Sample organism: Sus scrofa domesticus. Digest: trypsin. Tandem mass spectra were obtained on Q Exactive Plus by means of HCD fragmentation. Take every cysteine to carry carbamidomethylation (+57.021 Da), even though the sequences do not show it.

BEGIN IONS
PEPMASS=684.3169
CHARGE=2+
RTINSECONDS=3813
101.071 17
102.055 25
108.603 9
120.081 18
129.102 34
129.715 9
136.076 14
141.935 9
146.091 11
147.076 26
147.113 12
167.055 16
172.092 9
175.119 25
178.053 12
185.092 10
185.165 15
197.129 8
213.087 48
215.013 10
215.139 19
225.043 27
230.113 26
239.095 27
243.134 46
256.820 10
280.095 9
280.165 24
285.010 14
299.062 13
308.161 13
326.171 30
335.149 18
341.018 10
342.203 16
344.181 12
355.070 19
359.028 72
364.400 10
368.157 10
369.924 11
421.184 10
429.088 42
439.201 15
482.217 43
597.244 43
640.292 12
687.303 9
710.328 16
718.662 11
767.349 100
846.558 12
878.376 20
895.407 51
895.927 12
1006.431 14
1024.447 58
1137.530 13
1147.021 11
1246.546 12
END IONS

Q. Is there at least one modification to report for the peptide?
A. Modifications to report: none.

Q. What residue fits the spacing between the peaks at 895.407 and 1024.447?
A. The spacing of 129.040 matches glutamate (E), whose residue mass is 129.043.

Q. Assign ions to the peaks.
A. {"y(1) +R": 175.119, "y(2) +C": 335.149, "y(3) +F": 482.217, "y(4) +D": 597.244, "y(5) +L": 710.328, "y(6) +G": 767.349, "y(7) +Q": 895.407, "y(8) +E": 1024.447, "y(9) +L": 1137.530, "b(3) +ETL": 344.181, "y(7)-NH3": 878.376, "y(7)-H2O^2": 439.201, "y(8)-H2O": 1006.431, "b(2)-H2O": 213.087, "b(3)-H2O": 326.171, "b(6)-H2O": 640.292, "a(1)": 102.055, "TL-H2O internal": 197.129, "TL internal": 215.139, "LE internal": 243.134, "imm(Q)": 101.071, "imm(F)": 120.081}

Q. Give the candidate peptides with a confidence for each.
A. ETLEQGLDFCR
Estimated confidence: very high, 99%